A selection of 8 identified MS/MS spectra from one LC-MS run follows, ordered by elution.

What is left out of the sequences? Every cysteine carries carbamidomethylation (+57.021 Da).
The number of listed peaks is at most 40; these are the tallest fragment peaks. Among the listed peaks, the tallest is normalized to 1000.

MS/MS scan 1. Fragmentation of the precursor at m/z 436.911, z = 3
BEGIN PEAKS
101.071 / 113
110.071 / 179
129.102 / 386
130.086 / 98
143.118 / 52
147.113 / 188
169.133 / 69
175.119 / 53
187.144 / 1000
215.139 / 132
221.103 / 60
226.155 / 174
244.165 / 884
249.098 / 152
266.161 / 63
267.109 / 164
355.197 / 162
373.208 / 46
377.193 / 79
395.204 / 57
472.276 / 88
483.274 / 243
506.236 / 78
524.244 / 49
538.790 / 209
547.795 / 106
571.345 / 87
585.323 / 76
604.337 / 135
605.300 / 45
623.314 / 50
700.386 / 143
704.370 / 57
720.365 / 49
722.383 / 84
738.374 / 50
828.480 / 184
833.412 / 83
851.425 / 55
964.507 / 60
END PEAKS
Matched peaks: 187.14 a2; 244.17 y2; 129.10 y1-H2O; 483.27 y8²⁺; 538.79 y9-H2O²⁺; 147.11 y1; 828.48 y7; 110.07 immonium H; 226.16 y2-H2O; 267.11 int EH; 355.20 y3-H2O; 249.10 int EH-H2O; 700.39 y6; 604.34 y10²⁺; 215.14 b2; 547.80 y9²⁺; 130.09 y1-NH3; 472.28 y4; 571.35 y5; 377.19 int EHK-H2O; 266.16 int HK; 395.20 int EHK; 738.37 b6; 720.37 b6-H2O; 524.24 int EHKE; 373.21 y3
Ranked matches:
1. TLEHKEVVEPK [firm, 99%]
Intensity explained: 85%
Observed mass: 1307.711 Da
Residues whose order the peaks leave open: none

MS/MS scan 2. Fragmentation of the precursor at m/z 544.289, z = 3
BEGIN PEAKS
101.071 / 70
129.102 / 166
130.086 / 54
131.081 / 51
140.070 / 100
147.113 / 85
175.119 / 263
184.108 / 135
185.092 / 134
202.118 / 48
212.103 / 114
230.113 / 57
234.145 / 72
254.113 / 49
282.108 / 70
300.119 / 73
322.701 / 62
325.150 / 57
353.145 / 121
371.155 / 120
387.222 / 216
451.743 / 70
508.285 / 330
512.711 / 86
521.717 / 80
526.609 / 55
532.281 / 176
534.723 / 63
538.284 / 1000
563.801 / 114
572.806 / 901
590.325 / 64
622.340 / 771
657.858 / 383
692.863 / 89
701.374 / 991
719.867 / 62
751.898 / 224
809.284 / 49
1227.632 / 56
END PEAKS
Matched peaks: 538.28 p-H2O³⁺; 701.37 y12²⁺; 572.81 y9²⁺; 622.34 y10²⁺; 657.86 y11²⁺; 508.29 y8²⁺; 175.12 y1; 751.90 y13²⁺; 387.22 y6²⁺; 371.16 b4-NH3; 563.80 y9-H2O²⁺; 212.10 b2-H2O; 692.86 y12-NH3²⁺; 300.12 b3-NH3; 451.74 y7²⁺; 101.07 a1; 719.87 b13-H2O²⁺; 322.70 y5²⁺; 230.11 b2; 202.12 a2
Ranked matches:
1. QTSAVELEERGQKR [firm, 99%]
Intensity explained: 78%
Observed mass: 1629.845 Da
Residues whose order the peaks leave open: R10-K13

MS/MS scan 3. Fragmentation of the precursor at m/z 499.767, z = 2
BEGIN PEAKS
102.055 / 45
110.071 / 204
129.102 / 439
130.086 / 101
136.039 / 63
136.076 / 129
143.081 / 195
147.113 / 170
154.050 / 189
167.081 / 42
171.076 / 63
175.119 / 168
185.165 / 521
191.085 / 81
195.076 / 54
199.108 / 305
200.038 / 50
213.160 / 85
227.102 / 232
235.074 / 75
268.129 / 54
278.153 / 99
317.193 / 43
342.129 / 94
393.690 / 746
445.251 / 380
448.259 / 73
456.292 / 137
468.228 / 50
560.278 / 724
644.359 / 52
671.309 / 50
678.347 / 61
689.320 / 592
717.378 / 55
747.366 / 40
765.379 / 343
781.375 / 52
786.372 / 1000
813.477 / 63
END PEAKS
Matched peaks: 786.37 y8; 393.69 y8²⁺; 560.28 y6; 689.32 y7; 185.17 a2; 445.25 y5; 199.11 int PE-CO; 227.10 int PE; 143.08 int AA; 175.12 y1; 342.13 int PED; 213.16 b2; 671.31 y7-H2O; 102.06 immonium E; 317.19 y3
Ranked matches:
1. VIPEDGAAAR [firm, 99%]
Intensity explained: 65%
Observed mass: 997.519 Da
Residues whose order the peaks leave open: V1-I2, G6-A7

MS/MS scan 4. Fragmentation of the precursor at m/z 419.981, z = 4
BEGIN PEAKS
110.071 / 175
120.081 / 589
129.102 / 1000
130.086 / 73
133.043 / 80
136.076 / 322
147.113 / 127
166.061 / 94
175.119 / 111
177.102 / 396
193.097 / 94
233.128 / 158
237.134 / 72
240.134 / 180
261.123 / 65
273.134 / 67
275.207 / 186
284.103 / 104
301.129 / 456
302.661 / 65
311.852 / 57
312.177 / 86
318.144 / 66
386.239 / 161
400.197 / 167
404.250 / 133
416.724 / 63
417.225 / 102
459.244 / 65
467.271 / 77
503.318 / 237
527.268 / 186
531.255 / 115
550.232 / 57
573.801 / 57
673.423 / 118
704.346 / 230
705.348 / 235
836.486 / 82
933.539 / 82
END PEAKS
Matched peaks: 129.10 y1-H2O; 301.13 b2; 136.08 immonium Y; 503.32 y4; 275.21 y2; 110.07 immonium H; 400.20 b3; 386.24 y3-H2O; 404.25 y3; 147.11 y1; 673.42 y6; 531.26 b9²⁺; 836.49 y7; 933.54 y8; 467.27 y8²⁺; 130.09 y1-NH3; 273.13 a2; 318.14 int PYG; 311.85 y8³⁺
Ranked matches:
1. YHVSEKPYGIVEKK [firm, 99%]
Intensity explained: 54%
Observed mass: 1675.895 Da
Residues whose order the peaks leave open: Y1-H2, S4-K6

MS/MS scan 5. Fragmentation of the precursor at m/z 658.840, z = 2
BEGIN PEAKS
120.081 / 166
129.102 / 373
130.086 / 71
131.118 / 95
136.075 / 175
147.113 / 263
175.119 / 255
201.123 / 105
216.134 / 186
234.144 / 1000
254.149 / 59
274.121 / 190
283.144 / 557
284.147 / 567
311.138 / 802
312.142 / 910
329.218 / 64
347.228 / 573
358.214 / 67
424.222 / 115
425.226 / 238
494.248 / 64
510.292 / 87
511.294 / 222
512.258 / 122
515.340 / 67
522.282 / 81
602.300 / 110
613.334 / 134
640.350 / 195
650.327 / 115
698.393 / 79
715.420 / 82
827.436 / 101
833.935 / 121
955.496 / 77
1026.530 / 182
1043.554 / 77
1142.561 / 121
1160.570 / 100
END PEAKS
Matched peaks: 175.12 y1; 274.12 b2; 1026.53 y9-NH3; 1142.56 b10; 650.33 p-NH3²⁺; 602.30 y10²⁺; 827.44 y7-NH3; 715.42 y6; 522.28 y9²⁺; 698.39 y6-NH3; 1043.55 y9; 955.50 y8-NH3; 358.21 y6²⁺; 515.34 y4
Ranked matches:
1. LCAQEAEALRR [firm, 99%]
Intensity explained: 18%
Observed mass: 1315.665 Da
Residues whose order the peaks leave open: A3-E5, A6-E7, A8-R10

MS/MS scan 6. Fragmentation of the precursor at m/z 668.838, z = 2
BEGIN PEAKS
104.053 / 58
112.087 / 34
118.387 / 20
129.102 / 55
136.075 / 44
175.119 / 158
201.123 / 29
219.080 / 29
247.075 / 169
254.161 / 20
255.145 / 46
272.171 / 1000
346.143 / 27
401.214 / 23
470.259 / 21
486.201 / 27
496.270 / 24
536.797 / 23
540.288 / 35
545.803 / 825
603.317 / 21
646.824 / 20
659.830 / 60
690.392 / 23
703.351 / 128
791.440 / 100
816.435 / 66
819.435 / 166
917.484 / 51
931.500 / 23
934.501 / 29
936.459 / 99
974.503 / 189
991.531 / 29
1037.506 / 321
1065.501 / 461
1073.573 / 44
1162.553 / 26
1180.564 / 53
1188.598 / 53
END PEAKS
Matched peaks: 272.17 y2; 545.80 y9²⁺; 1065.50 b9; 1037.51 a9; 974.50 y8-NH3; 247.08 b2; 175.12 y1; 703.35 y5-NH3; 936.46 b8; 816.44 y6-NH3; 659.83 p-H2O²⁺; 104.05 immonium M; 1188.60 y10-NH3; 917.48 y7-NH3; 255.15 y2-NH3; 1073.57 y9-NH3; 136.08 immonium Y; 540.29 y4-NH3; 112.09 immonium R-NH3; 991.53 y8; 934.50 y7; 219.08 a2; 486.20 b5-H2O; 346.14 b3; 1162.55 b10; 496.27 y8²⁺; 401.21 y3; 536.80 y9-H2O²⁺; 603.32 y10²⁺; 254.16 y2-H2O
Ranked matches:
1. MDVGTIYREPR [firm, 99%]
Intensity explained: 89%
Observed mass: 1335.661 Da
Residues whose order the peaks leave open: T5-R8

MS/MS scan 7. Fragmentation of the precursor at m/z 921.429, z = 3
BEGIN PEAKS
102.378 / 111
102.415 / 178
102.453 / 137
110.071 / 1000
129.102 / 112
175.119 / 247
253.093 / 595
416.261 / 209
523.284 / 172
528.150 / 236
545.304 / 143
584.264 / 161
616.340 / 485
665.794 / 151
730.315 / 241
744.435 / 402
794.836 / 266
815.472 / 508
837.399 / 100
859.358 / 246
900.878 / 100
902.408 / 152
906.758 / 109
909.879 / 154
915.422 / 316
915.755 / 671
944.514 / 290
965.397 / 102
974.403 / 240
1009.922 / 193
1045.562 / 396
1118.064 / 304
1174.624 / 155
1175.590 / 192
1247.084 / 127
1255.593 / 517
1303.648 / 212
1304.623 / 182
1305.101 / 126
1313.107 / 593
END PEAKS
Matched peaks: 110.07 immonium H; 915.76 p-NH3³⁺; 253.09 b2; 1313.11 y21²⁺; 1255.59 y20²⁺; 815.47 y7; 616.34 y5; 744.44 y6; 1045.56 y9; 915.42 p-H2O³⁺; 1118.06 y18²⁺; 944.51 y8; 794.84 b12²⁺; 175.12 y1; 859.36 b13²⁺; 730.32 b11²⁺; 974.40 b15²⁺; 528.15 b4; 1303.65 y11; 416.26 y3; 1009.92 b16²⁺; 523.28 y9²⁺; 584.26 b9²⁺; 909.88 b14²⁺; 665.79 b10²⁺; 545.30 y4; 1247.08 y20-NH3²⁺; 965.40 b15-H2O²⁺; 900.88 b14-H2O²⁺; 837.40 y20³⁺
Ranked matches:
1. HDCDLLREQYEEETEAKAELQR [firm, 99%]
Intensity explained: 87%
Observed mass: 2761.265 Da
Residues whose order the peaks leave open: C3-D4, L5-Q9, L20-Q21

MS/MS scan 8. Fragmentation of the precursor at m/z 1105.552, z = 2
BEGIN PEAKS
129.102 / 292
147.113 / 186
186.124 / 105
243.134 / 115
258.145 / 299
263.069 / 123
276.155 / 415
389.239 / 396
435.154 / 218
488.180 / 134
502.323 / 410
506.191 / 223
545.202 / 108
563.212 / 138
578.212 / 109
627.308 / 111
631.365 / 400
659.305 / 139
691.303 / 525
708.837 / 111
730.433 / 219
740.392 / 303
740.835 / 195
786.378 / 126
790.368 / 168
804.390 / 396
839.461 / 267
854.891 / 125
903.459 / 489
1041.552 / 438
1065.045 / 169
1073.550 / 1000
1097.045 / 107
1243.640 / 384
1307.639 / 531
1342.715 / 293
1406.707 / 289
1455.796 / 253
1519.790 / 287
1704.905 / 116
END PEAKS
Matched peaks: 1073.55 p-CH4SO²⁺; 1307.64 y11; 691.30 b7; 903.46 b9; 276.16 y2; 502.32 y4; 631.37 y5; 389.24 y3; 804.39 b8; 1243.64 y11-CH4SO; 740.39 b8-CH4SO; 258.15 y2-H2O; 1342.72 y12-CH4SO; 129.10 y1-H2O; 1406.71 y12; 1519.79 y13; 839.46 b9-CH4SO; 1455.80 y13-CH4SO; 506.19 b5; 730.43 y6; 435.15 b4; 740.84 b14²⁺; 147.11 y1; 790.37 b15²⁺; 563.21 b6; 488.18 b5-H2O; 786.38 b8-H2O; 854.89 b16²⁺; 263.07 int M(ox)D; 1704.91 y15; 243.13 int EL; 627.31 b7-CH4SO; 545.20 b6-H2O; 1097.05 p-NH3²⁺; 186.12 int GK
Ranked matches:
1. ATM(ox)DAGKLVSDEM(ox)VVELIEK [firm, 99%]
Intensity explained: 91%
Observed mass: 2209.089 Da
Residues whose order the peaks leave open: A1-D4, S10-V14

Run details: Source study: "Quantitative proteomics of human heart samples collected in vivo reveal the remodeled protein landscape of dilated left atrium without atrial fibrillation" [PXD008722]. Origin (species): Homo sapiens. Tissue homogenized, TCA precipitated, reduced/alkylated, Lys-C/trypsin in-solution digest, C18 SepPak desalting, high-pH reversed-phase prefractionation into 12 fractions; nano-LC C18 1 h gradient, Q Exactive HF, positive ESI, data-dependent Top12 HCD. Experimental condition: material: right atrium biopsy; clinical group: mitral valve regurgitation; fraction: 11. The protease used was trypsin. Precursor fragmentation: HCD.